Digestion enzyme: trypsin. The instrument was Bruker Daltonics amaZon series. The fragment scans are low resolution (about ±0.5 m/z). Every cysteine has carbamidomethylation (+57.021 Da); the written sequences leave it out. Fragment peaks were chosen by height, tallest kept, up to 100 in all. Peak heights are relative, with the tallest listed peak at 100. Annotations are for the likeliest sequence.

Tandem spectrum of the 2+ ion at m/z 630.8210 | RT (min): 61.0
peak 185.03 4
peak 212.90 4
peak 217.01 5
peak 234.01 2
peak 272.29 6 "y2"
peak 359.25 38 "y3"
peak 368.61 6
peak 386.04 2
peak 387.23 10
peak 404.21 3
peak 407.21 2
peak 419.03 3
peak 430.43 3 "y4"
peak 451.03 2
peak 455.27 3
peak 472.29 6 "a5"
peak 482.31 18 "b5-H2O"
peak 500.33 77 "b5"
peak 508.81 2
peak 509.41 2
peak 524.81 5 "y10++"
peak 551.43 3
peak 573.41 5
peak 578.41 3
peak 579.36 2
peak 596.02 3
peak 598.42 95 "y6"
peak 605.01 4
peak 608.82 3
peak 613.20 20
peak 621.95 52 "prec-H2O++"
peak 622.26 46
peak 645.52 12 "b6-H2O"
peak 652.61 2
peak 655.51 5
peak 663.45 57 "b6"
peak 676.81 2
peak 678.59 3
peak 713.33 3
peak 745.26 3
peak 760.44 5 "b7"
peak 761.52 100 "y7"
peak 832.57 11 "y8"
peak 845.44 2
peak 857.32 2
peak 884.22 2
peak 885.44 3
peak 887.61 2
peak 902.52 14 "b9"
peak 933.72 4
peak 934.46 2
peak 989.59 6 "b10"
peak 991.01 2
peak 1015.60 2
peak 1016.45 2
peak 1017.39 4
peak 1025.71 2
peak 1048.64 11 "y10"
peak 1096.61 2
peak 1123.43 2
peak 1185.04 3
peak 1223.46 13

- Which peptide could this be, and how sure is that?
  {"VIDTAYPAASPR": "99%"}

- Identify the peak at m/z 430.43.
  The signal at m/z 430.43 is annotated y4: the last 4 residues (ASPR), charge 1+.

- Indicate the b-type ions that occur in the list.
  b5, b6, b7, b9 and b10.

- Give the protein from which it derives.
  Ion-translocating oxidoreductase complex, subunit C (rnfC2, A0A975GG94), residues 216 to 227.